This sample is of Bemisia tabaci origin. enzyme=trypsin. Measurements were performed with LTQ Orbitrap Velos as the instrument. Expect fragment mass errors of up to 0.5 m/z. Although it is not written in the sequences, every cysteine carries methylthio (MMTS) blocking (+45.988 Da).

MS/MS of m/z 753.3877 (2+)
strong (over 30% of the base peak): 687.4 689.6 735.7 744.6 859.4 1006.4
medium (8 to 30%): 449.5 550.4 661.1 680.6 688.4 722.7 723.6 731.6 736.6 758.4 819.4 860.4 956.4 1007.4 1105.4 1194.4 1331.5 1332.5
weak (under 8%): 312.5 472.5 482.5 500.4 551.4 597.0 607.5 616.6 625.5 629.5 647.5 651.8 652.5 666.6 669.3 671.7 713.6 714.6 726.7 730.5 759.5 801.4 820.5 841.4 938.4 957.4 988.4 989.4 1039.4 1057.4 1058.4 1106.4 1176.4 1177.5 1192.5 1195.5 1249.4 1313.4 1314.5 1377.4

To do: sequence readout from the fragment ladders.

A precursor at m/z 753.3877 with charge 2+ means a neutral mass of 1504.761 Da.

y series, C-terminal end first, starting from the mass of water plus a proton (19.018):
y? 449.5: +430.5 = a gap, not read here
y? 550.4: +100.9 = T
y? 687.4: +137.0 = H
y? 758.4: +71.0 = A
y? 859.4: +101.0 = T
y? 1006.4: +147.0 = F
y? 1105.4: +99.0 = V
y? 1192.5: +87.1 = S
Spacing between the final y ion and MH+: 313.3 = a gap, not read here

b series read N-terminus first; origin at a proton (1.007):
b? 500.4: +499.4 = a gap, not read here
b? 647.5: +147.1 = F
b? 819.4: +171.9 = a gap, perhaps A + T, or D + G
b? 956.4: +137.0 = H
b? 1057.4: +101.0 = T
b? 1194.4: +137.0 = H
b? 1331.5: +137.1 = H
Interval from the last b ion to the full peptide (MH+ less H2O): 156.3 = R

Result: [313.3]SVFTAHTHHR, incomplete where a mass is shown.

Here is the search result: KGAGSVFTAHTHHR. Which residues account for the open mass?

- KGAG: calculated 313.175, observed 313.3
Calculated mass 1504.765 Da; observed 1504.761 Da.

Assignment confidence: near certain, 99%
Ions assigned:
- 744.6: parent-H2O++
- 689.6: y13++
- 1006.4: y8
- 859.4: y7
- 687.4: y5
- 680.6: y13-H2O++
- 550.4: y4
- 1007.4: y8 isotope
- 1331.5: b13
- 661.1: y12++
- 956.4: b10
- 449.5: y3
- 860.4: y7 isotope
- 1105.4: y9
- 758.4: y6
- 819.4: b9
- 1194.4: b12
- 1332.5: b13 isotope
- 688.4: y5 isotope
- 625.5: y11++
- 500.4: b6
- 647.5: b7
- 1057.4: b11
- 1106.4: y9 isotope
- 957.4: b10 isotope
- 1195.5: b12 isotope
- 988.4: y8-H2O
- 801.4: b9-H2O
- 730.5: b8-H2O
- 669.3: y5-H2O
- 1192.5: y10
- 551.4: y4 isotope
- 938.4: b10-H2O
- 1176.4: b12-H2O
- 759.5: y6 isotope
- 1039.4: b11-H2O
- 841.4: y7-H2O
- 1058.4: b11 isotope
- 820.5: b9 isotope
- 597.0: y10++